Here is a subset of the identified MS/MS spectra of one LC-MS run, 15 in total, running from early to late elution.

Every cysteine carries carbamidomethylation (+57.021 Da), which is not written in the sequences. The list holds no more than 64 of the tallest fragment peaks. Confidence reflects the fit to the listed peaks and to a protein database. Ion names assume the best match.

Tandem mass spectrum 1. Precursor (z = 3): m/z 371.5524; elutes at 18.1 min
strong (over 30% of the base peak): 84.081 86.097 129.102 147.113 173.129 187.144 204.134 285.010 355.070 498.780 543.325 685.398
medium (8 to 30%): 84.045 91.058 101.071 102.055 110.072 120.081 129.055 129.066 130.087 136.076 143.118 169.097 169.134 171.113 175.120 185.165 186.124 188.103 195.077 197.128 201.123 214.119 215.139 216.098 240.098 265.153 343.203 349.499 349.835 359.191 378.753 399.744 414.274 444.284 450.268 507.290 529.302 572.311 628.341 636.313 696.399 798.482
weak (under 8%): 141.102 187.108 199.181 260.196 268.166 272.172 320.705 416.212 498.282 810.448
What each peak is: y1 = 147.11; y2 = 204.13; y4 = 416.21; y5 = 572.31; y6 = 685.40; y6(2+) = 343.20; y7 = 798.48; y7(2+) = 399.74; y8(2+) = 450.27; y9(2+) = 507.29; b2 = 214.12; y1-18 = 129.10; y1-17 = 130.09; y2-17 = 187.11; y9-18(2+) = 498.28; y9-17(2+) = 498.78; a2 = 186.12; K-17 immonium = 84.08; L/I immonium = 86.10
Best candidate: VNTLIRPDGK
Match probability: 0.99
Other possibilities: n/a
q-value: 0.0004
Source protein: Large ribosomal subunit protein uL23 N-terminal domain-containing protein (PSYICH_LOCUS1606, A0A9P0CHV9)
Measured neutral mass: 1111.635 Da

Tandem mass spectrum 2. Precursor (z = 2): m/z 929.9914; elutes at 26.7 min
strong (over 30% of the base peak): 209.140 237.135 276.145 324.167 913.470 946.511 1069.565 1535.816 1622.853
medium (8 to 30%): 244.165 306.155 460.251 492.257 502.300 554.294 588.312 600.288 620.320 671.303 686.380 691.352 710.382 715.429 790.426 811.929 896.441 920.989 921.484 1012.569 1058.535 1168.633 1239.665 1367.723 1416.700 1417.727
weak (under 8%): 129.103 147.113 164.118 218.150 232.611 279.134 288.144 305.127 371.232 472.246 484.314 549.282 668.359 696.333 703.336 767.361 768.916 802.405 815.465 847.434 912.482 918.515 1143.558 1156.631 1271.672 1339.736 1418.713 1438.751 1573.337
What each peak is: y1 = 147.11; y2 = 218.15; y4 = 460.25; y5 = 588.31; y6 = 703.34; y8 = 913.47; y10 = 1069.57; y11 = 1168.63; y12 = 1239.67; y14 = 1367.72; y15 = 1438.75; y16 = 1535.82; y17 = 1622.85; y17(2+) = 811.93; b2 = 237.14; b3 = 324.17; b5 = 492.26; b6 = 549.28; b7 = 620.32; b8 = 691.35; b9 = 790.43; b10 = 847.43; b11 = 946.51; b14 = 1271.67; y1-18 = 129.10; y8-17 = 896.44; b3-18 = 306.16; a2 = 209.14; a11 = 918.52; p-18(2+) = 920.99; p-17(2+) = 921.48; internal PLDQNQ = 696.33
Best candidate: HVSPAGAAVGVPLDQNQAK
Match probability: 0.98
Other possibilities: n/a
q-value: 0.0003
Source protein: Bifunctional purine biosynthesis protein ATIC (PSYICH_LOCUS1701, A0A9P0CFK2)
Measured neutral mass: 1857.968 Da

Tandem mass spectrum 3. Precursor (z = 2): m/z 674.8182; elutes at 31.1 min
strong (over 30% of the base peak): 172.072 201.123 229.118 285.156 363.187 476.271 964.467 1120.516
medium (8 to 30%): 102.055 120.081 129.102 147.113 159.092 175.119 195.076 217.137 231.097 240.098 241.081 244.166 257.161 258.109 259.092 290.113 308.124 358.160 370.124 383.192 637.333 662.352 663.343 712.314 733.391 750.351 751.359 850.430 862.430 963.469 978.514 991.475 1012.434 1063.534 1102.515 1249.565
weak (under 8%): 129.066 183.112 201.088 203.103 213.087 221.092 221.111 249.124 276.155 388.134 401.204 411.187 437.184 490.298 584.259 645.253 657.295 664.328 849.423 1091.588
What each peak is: y1 = 147.11; y2 = 276.16; y3 = 363.19; y4 = 476.27; y5 = 662.35; y6 = 733.39; y7 = 862.43; y8 = 991.48; y9 = 1120.52; y10 = 1249.57; b2 = 229.12; b3 = 358.16; y1-18 = 129.10; y9-18 = 1102.52; a2 = 201.12; internal EA = 201.09; internal EE-28 = 231.10; internal EE-18 = 241.08; internal EE = 259.09; internal EEE-18 = 370.12; internal EEE = 388.13; E immonium = 102.06; W immonium = 159.09
Best candidate: VEEEEAWISEK
Match probability: 0.99
Other possibilities: n/a
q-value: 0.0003
Source protein: Spectrin alpha chain (PSYICH_LOCUS6512, A0A9P0G8J2)
Measured neutral mass: 1347.622 Da
Probable second peptide in the scan: GNIVNVSSVNGMR/2 at m/z 673.85, with b2 = 172.07; y1 = 175.12; b3 = 285.16; y7 = 750.35; y8 = 849.42; y9 = 963.47

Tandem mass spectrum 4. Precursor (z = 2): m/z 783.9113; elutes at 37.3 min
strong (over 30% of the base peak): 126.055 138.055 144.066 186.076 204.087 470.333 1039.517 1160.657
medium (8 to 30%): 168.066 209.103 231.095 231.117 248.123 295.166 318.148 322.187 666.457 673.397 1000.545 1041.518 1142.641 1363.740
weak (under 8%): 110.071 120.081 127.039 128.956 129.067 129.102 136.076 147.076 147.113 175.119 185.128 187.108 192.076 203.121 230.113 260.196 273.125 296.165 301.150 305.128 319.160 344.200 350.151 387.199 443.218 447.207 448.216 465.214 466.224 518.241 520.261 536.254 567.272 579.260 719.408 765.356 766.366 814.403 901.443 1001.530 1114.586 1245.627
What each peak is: y1 = 147.11; y7 = 673.40; y10 = 1000.55; y11 = 1114.59; y12 = 1245.63; b2 = 209.10; b3 = 322.19; b5 = 567.27; y1-18 = 129.10; H immonium = 110.07
Best candidate: AHLMNPMVPGLTGTK
Match probability: 0.90
Other possibilities: n/a
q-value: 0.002
Source protein: Tyrosine--tRNA ligase (PSYICH_LOCUS5367, A0A9P0CUH9)
Measured neutral mass: 1565.808 Da

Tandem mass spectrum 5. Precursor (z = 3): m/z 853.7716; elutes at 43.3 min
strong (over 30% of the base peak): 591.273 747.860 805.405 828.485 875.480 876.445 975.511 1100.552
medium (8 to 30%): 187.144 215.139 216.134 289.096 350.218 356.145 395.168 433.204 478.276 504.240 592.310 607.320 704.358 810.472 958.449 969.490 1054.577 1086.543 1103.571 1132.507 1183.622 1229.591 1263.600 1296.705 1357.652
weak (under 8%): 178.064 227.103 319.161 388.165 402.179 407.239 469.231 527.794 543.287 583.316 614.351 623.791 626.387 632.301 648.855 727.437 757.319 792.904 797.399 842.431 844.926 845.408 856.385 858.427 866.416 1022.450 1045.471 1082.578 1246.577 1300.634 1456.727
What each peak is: y3 = 319.16; y4 = 433.20; y5 = 504.24; y6 = 591.27; y7 = 704.36; y8 = 805.41; y9 = 876.45; y10 = 975.51; y11 = 1103.57; y12 = 1263.60; y12(2+) = 632.30; y16(2+) = 866.42; b2 = 215.14; b6 = 626.39; b7 = 727.44; b8 = 828.49; b10 = 1054.58; b10(2+) = 527.79; b11 = 1183.62; b11(2+) = 592.31; b12 = 1296.71; b12(2+) = 648.86; b13 = 1456.73; b14(2+) = 792.90; b15(2+) = 842.43; y9-18 = 858.43; y11-17 = 1086.54; y11-18(2+) = 543.29; y12-17 = 1246.58; y12-17(2+) = 623.79; y18-18(2+) = 958.45; b8-18 = 810.47; a2 = 187.14; internal SK = 216.13; internal PE = 227.10; internal CQ = 289.10; internal PEE = 356.15; internal CQV = 388.17; internal ICQ = 402.18; internal PEEI = 469.23; internal PEEICQ = 757.32
Best candidate: TLSKPVTTPEEICQVATISANGDK
Match probability: 0.99
Other possibilities: n/a
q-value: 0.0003
Source protein: Heat shock protein 60 (PSYICH_LOCUS5793, A0A9P0CME0)
Measured neutral mass: 2558.293 Da

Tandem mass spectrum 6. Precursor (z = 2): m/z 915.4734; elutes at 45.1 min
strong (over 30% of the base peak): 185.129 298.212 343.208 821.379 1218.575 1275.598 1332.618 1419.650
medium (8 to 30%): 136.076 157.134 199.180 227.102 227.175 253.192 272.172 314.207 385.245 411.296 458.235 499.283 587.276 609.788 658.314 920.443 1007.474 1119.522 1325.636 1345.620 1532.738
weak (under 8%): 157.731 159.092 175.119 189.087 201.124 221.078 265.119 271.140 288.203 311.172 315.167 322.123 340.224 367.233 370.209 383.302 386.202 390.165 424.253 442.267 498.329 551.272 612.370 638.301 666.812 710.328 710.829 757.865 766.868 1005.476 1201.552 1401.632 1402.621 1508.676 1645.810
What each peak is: y1 = 175.12; y2 = 272.17; y3 = 343.21; y4 = 458.24; y5 = 587.28; y6 = 658.31; y7 = 821.38; y8 = 920.44; y9 = 1007.47; y11 = 1218.58; y11(2+) = 609.79; y12 = 1275.60; y12(2+) = 638.30; y13 = 1332.62; y13(2+) = 666.81; y14 = 1419.65; y14(2+) = 710.33; y15 = 1532.74; y15(2+) = 766.87; y16 = 1645.81; b2 = 185.13; b3 = 298.21; b4 = 411.30; b5 = 498.33; b7 = 612.37; y11-17 = 1201.55; y14-18 = 1401.63; y14-17 = 1402.62; y15-18(2+) = 757.87; a2 = 157.13; a4 = 383.30; internal II-28 = 199.18; internal IS = 201.12; internal II = 227.18; internal IIS = 314.21; internal ISGG = 315.17; Y immonium = 136.08; y14(2+)+i = 710.83
Best candidate: AIIISGGPNSVYAEDAPR
Match probability: 0.99
Other possibilities: n/a
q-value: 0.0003
Source protein: GMP synthase (glutamine-hydrolyzing) (PSYICH_LOCUS12116, A0A9P0D1R1)
Measured neutral mass: 1828.932 Da

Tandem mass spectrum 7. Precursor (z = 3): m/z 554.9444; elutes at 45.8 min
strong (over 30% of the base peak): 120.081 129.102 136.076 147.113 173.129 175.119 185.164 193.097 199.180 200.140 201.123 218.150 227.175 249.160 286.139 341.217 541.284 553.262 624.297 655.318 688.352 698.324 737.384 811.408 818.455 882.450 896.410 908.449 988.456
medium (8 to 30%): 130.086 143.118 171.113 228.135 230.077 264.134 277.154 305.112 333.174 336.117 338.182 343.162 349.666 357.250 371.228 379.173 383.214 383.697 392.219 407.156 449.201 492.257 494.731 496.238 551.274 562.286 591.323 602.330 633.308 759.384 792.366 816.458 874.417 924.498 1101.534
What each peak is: y1 = 175.12; y3 = 383.21; y5 = 541.28; y6 = 688.35; y7 = 759.38; y8 = 874.42; y9 = 988.46; y9(2+) = 494.73; y10 = 1101.53; y10(2+) = 551.27; b2 = 171.11; b3 = 286.14; b5 = 562.29; y11-17(2+) = 624.30; a2 = 143.12; internal IND = 343.16; internal GDLY = 449.20; F immonium = 120.08; Y immonium = 136.08
Best candidate: LGDLYINDAFGTAHR
Match probability: 0.99
Other possibilities: n/a
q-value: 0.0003
Source protein: Phosphoglycerate kinase (PSYICH_LOCUS6511, A0A9P0CTV7)
Measured neutral mass: 1661.811 Da

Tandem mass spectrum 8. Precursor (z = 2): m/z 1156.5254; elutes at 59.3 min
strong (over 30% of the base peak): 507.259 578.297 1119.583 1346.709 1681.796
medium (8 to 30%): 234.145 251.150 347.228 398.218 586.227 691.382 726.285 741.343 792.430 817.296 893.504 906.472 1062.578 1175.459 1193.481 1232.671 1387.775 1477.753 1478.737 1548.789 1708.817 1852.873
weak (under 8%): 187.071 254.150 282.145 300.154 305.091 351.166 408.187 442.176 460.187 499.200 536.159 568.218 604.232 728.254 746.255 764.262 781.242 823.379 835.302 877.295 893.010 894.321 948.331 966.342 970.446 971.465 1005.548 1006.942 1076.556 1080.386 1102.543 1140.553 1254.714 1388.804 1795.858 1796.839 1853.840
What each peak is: y2 = 234.15; y3 = 347.23; y4 = 507.26; y5 = 578.30; y6 = 691.38; y7 = 792.43; y8 = 906.47; y9 = 1005.55; y11 = 1119.58; y12 = 1232.67; y13 = 1346.71; y14 = 1477.75; y15 = 1548.79; y16 = 1708.82; y17 = 1795.86; y18 = 1852.87; b2 = 187.07; b3 = 300.15; b4 = 460.19; b6 = 604.23; b7 = 764.26; b8 = 835.30; b9 = 966.34; b10 = 1080.39; b11 = 1193.48; y11-17 = 1102.54; b3-18 = 282.15; b4-18 = 442.18; b5-18 = 499.20; b6-18 = 586.23; b7-18 = 746.26; b8-18 = 817.30; b9-18 = 948.33; b11-18 = 1175.46; internal CGS = 305.09
Best candidate: EGICGSCAMNIGGVNTLACISK
Match probability: 0.99
Other possibilities: n/a
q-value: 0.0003
Source protein: Succinate dehydrogenase [ubiquinone] iron-sulfur subunit, mitochondrial (PSYICH_LOCUS3738, A0A9P0CM05)
Measured neutral mass: 2311.036 Da

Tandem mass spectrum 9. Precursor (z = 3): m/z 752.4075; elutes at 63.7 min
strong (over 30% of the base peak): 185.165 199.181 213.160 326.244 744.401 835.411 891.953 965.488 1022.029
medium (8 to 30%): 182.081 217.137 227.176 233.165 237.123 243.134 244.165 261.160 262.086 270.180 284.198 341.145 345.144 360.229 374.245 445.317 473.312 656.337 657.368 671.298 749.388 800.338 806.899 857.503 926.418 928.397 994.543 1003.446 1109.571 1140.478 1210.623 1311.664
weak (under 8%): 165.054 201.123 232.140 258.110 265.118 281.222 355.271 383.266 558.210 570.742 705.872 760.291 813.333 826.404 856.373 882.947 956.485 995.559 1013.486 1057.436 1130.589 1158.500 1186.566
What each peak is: y2 = 232.14; y7 = 657.37; y8 = 744.40; y10 = 994.54; y11 = 1109.57; y12 = 1210.62; y13 = 1311.66; y13(2+) = 656.34; y14(2+) = 705.87; y15(2+) = 749.39; y16(2+) = 806.90; y17(2+) = 835.41; y18(2+) = 891.95; y19(2+) = 965.49; y20(2+) = 1022.03; b2 = 213.16; b3 = 326.24; b4 = 473.31; y17-18(2+) = 826.40; y18-18(2+) = 882.95; y19-18(2+) = 956.49; a2 = 185.17; a4 = 445.32; internal LL-28 = 199.18; internal VT = 201.12; internal LL = 227.18; internal LF-28 = 233.17; internal LF = 261.16; internal LLF = 374.25
Best candidate: VLLFLGDSVTTDHISPAGSIGR
Match probability: 0.99
Other possibilities: n/a
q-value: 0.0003
Source protein: Cytoplasmic aconitate hydratase (PSYICH_LOCUS13773, A0A9P0DBD9)
Measured neutral mass: 2254.201 Da

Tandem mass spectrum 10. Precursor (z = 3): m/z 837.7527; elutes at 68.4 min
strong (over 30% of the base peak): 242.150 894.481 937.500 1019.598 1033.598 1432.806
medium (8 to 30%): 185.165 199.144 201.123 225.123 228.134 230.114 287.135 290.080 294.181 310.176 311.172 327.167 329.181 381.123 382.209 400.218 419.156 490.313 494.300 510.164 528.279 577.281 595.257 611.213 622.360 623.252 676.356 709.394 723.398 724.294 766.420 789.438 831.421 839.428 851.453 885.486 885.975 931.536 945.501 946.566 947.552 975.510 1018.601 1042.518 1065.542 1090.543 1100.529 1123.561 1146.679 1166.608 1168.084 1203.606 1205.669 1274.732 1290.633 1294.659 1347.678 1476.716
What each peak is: y2 = 294.18; y7 = 709.39; y9 = 937.50; y10 = 1065.54; y11 = 1166.61; y12 = 1294.66; y17(2+) = 894.48; b3 = 381.12; b4 = 510.16; b5 = 623.25; b6 = 724.29; y17-18(2+) = 885.49; y17-17(2+) = 885.98; a5 = 595.26; internal PPSIV = 494.30; internal PPSIVQ = 622.36
Best candidate: GYCEITPPSIVQTQVEGGSTLFK
Match probability: 0.90
Other possibilities: n/a
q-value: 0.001
Source protein: Asparagine--tRNA ligase, cytoplasmic (PSYICH_LOCUS12245, A0A9P0D5D8)
Measured neutral mass: 2510.236 Da
Probable second peptide in the scan: LQSAQISPFELSIIK/2 at m/z 837.48, with b2 = 242.15; b3 = 329.18; b4 = 400.22; b5 = 528.28; y8 = 946.57; y9 = 1033.60; y10 = 1146.68; y11 = 1274.73; y13 = 1432.81

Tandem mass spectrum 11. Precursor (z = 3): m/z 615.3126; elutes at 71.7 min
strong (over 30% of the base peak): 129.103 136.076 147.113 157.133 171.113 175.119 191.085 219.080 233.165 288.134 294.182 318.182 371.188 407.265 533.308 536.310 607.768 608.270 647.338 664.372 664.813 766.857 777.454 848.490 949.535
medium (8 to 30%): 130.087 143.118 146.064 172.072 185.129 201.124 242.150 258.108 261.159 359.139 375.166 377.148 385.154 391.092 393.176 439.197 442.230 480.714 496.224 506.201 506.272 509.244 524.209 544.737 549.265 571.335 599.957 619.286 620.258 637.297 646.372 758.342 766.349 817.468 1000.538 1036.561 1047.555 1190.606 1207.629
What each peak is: y1 = 147.11; y2 = 294.18; y3 = 407.27; y4 = 536.31; y5 = 664.37; y6 = 777.45; y7 = 848.49; y8 = 949.54; y9 = 1036.56; y11 = 1207.63; b2 = 219.08; b4 = 377.15; b5 = 524.21; b6 = 637.30; y1-18 = 129.10; y1-17 = 130.09; y5-17 = 647.34; y11-17 = 1190.61; b4-18 = 359.14; b5-18 = 506.20; b6-18 = 619.29; a2 = 191.09; a5 = 496.22; internal IG-28 = 143.12; internal AI-28 = 157.13; internal IG = 171.11; internal GN = 172.07; internal AI = 185.13; internal FI-28 = 233.17; internal IQ = 242.15; internal QE = 258.11; internal FI = 261.16; internal FIG = 318.18; internal SGTF = 393.18; internal AIQE = 442.23
Best candidate: MSGTFIGNSTAIQELFK
Match probability: 0.99
Other possibilities: n/a
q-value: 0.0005
Source protein: Tubulin beta chain (PSYICH_LOCUS1766, A0A9P0CFZ7)
Measured neutral mass: 1842.916 Da

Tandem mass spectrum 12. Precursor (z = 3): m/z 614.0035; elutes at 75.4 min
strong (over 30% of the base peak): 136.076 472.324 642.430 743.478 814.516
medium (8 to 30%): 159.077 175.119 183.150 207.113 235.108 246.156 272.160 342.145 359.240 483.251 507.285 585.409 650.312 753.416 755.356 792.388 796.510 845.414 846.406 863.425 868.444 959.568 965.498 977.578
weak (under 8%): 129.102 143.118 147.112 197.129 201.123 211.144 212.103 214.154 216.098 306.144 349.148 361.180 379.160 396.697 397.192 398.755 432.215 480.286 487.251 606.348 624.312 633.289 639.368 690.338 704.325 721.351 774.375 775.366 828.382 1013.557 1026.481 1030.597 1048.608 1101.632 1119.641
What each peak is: y1 = 175.12; y2 = 246.16; y3 = 359.24; y4 = 472.32; y5 = 585.41; y6 = 642.43; y7 = 743.48; y8 = 814.52; y9 = 977.58; y10 = 1048.61; y11 = 1119.64; b2 = 159.08; b3 = 272.16; b5 = 487.25; b6 = 650.31; b7 = 721.35; b8 = 792.39; b9 = 863.43; b10 = 1026.48; y8-18 = 796.51; y8-18(2+) = 398.76; y9-18 = 959.57; y9-18(2+) = 480.29; y10-18 = 1030.60; y11-18 = 1101.63; b6-17 = 633.29; b7-17 = 704.33; b8-18 = 774.38; b8-17 = 775.37; b9-18 = 845.41; b9-17 = 846.41; internal YA-28 = 207.11; internal TN = 216.10; internal YA = 235.11; internal YAA = 306.14; internal NYA = 349.15; internal TNY = 379.16; Y immonium = 136.08
Best candidate: TGLTNYAAAYATGLLLAR
Match probability: 0.99
Other possibilities: n/a
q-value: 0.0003
Source protein: Large ribosomal subunit protein uL18 (PSYICH_LOCUS7835, A0A9P0G8F7)
Measured neutral mass: 1838.989 Da

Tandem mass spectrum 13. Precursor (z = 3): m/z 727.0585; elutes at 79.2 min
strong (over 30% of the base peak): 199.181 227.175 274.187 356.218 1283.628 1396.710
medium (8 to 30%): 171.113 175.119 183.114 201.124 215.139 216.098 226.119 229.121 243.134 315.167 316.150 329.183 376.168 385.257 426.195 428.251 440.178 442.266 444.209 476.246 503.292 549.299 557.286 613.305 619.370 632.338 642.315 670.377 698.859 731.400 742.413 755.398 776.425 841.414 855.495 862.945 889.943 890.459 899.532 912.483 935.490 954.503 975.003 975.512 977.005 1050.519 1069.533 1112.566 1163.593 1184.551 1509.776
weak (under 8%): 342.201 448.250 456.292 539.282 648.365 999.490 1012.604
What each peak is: y1 = 175.12; y2 = 274.19; y4 = 476.25; y5 = 613.31; y7 = 841.41; y8 = 954.50; y9 = 1069.53; y10 = 1184.55; y11 = 1283.63; y11(2+) = 642.32; y12 = 1396.71; y12(2+) = 698.86; y13 = 1509.78; y13(2+) = 755.40; y15(2+) = 862.95; y16(2+) = 912.48; y17(2+) = 977.01; b2 = 227.18; b3 = 356.22; b6 = 670.38; a2 = 199.18; internal EV-28 = 201.12; internal LE-28 = 215.14; internal SQ = 216.10; internal EV = 229.12; internal LE = 243.13; internal VSQ = 315.17; internal EVS = 316.15; internal SQI = 329.18; internal LEV = 342.20; internal VSQI = 428.25; internal SQII = 442.27; internal EVSQ = 444.21
Best candidate: ILEVSQIIVDDIIDHSDVR
Match probability: 0.99
Other possibilities: n/a
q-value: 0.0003
Measured neutral mass: 2178.154 Da

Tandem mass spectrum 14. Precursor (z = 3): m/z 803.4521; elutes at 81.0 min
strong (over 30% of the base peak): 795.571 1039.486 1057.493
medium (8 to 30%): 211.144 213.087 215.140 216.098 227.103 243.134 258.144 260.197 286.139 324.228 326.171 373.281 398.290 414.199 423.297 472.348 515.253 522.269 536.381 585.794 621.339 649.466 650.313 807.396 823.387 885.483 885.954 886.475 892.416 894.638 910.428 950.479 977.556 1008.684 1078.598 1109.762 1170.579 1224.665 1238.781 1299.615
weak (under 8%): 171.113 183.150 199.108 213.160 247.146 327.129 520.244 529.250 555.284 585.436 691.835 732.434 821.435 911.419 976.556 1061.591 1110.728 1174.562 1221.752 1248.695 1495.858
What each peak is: y2 = 260.20; y3 = 373.28; y4 = 472.35; y5 = 585.44; y7 = 795.57; y7(2+) = 398.29; y8 = 894.64; y9 = 1008.68; y11 = 1238.78; b2 = 171.11; b5 = 522.27; b6 = 621.34; b8 = 823.39; b9 = 910.43; b10 = 1057.49; b10(2+) = 529.25; b11 = 1170.58; b11(2+) = 585.79; b12 = 1299.62; b12(2+) = 650.31; b15(2+) = 807.40; y11-17 = 1221.75; b9-18 = 892.42; b10-18 = 1039.49; b10-18(2+) = 520.24; b13-18(2+) = 691.84; internal PL-28 = 183.15; internal PL = 211.14; internal LV = 213.16; internal LE-28 = 215.14; internal TN = 216.10; internal LE = 243.13; internal PLL = 324.23; internal VPLL = 423.30; internal PLLVL = 536.38; internal PLLVLI = 649.47
Best candidate: AVVDHVSDSFLETNVPLLVLIK
Match probability: 0.99
Other possibilities: n/a
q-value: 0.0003
Source protein: Catenin alpha (PSYICH_LOCUS4580, A0A9P0CQ67)
Measured neutral mass: 2407.334 Da

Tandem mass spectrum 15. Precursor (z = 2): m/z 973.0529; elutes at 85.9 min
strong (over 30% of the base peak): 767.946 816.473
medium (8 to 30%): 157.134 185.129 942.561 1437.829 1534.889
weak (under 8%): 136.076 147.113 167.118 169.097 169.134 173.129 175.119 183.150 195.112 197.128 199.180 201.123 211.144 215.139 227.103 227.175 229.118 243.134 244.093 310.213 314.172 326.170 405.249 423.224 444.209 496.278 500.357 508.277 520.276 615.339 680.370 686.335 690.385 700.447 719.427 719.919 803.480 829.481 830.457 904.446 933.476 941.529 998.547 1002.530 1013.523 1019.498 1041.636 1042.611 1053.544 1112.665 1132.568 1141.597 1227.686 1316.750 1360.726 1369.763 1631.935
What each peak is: y1 = 175.12; y4 = 500.36; y6 = 700.45; y7 = 829.48; y8 = 942.56; y9 = 1041.64; y10 = 1112.67; y11 = 1227.69; y13 = 1437.83; y13(2+) = 719.43; y14 = 1534.89; y14(2+) = 767.95; y15 = 1631.94; y15(2+) = 816.47; b2 = 185.13; b3 = 314.17; b5 = 508.28; b2-18 = 167.12; a2 = 157.13; internal PL-28 = 183.15; internal PP = 195.11; internal LL-28 = 199.18; internal LD-28 = 201.12; internal PL = 211.14; internal IE-28 = 215.14; internal EP = 227.10; internal LL = 227.18; internal LD = 229.12; internal IE = 243.13; internal PLD = 326.17; internal PPPL = 405.25; internal PPLD = 423.22; internal PLDAV = 496.28; internal PPPLD = 520.28
Best candidate: AIEPPPLDAVIEAEVLLR
Match probability: 0.99
Other possibilities: n/a
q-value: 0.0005
Source protein: RNA helicase (PSYICH_LOCUS7741, A0A9P0CNC9)
Measured neutral mass: 1944.091 Da

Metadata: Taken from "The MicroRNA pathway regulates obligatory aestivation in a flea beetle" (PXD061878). The sample was obtained from Psylliodes chrysocephalus. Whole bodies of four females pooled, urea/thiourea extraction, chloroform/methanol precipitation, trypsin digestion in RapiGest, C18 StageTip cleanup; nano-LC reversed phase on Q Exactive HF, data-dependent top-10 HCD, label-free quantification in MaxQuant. Conditions of this sample: material: whole body, adult females (pool of 4). Proteolysis was carried out with trypsin. Ion dissociation was performed by HCD.